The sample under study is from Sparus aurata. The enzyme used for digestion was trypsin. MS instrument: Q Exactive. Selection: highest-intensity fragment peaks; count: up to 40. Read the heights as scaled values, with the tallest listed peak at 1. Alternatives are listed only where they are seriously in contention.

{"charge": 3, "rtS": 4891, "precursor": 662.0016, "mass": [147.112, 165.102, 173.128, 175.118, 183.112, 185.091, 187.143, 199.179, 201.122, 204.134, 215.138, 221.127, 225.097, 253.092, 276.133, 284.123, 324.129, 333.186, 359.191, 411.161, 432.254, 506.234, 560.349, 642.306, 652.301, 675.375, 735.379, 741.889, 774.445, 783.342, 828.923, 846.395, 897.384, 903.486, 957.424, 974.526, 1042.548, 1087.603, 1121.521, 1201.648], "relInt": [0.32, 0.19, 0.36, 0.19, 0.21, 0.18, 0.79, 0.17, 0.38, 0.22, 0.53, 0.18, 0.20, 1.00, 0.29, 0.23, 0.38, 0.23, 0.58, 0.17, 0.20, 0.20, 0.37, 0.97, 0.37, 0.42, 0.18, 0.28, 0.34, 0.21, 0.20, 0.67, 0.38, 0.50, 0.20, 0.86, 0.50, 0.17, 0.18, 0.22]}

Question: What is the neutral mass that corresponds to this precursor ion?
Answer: 1982.983 Da, from (m/z − 1.00728) × 3.

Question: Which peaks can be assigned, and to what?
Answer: y1 +R = 175.12 | y3 +TG = 333.19 | y4 +V = 432.25 | y5 +K = 560.35 | y6 +D = 675.38 | y7 +V = 774.45 | y8 +E = 903.49 | y9 +A = 974.53 | y10 +I = 1087.60 | y11 +N = 1201.65 | b2 +DH = 253.09 | b3 +A = 324.13 | b4 +S = 411.16 | b6 +IQ = 652.30 | b7 +M = 783.34 | b8 +N = 897.38 | b5-H2O = 506.23 | a2 = 225.10 | int SI-CO = 173.13 | int SI-H2O = 183.11 | int SI = 201.12

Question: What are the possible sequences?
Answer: DHASIQMNIAEVDKVTGR (0.99)